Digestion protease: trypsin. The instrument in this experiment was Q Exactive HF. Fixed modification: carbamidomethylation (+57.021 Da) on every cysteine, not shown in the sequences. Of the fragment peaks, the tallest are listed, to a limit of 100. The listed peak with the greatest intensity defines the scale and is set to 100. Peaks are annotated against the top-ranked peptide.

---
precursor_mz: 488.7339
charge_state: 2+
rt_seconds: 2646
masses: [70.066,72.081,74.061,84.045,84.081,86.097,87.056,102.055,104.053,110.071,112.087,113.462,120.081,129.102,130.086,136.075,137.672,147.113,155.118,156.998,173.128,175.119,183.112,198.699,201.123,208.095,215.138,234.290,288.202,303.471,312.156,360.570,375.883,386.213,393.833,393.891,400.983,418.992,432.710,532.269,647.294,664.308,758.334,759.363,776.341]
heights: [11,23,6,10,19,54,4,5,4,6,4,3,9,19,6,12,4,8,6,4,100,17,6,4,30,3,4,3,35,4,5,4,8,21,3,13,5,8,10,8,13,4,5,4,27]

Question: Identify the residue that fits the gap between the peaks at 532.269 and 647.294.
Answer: The residue matching the gap of 115.025 is aspartate (D), residue mass 115.027.

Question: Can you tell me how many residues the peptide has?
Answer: 8 residues long.

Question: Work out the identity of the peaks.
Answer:
ion	m/z
imm. E-H2O	84.045
imm. L/I	86.097
imm. E	102.055
imm. R-NH3	112.087
a2+	173.128
y1+	175.119
b2-H2O+	183.112
b2+	201.123
y2+	288.202
b3-H2O+	312.156
y4+	532.269
y5+	647.294
y6-H2O+	758.334
y6+	776.341

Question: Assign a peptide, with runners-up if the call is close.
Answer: SLEDEDIR (confident)

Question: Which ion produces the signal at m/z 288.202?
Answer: The peak at m/z 288.202 is assigned to y2+, which represents the last 2 residues (IR), charge 1+.

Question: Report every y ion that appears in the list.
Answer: y1, y2, y4, y5 and y6.

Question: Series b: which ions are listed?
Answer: b2.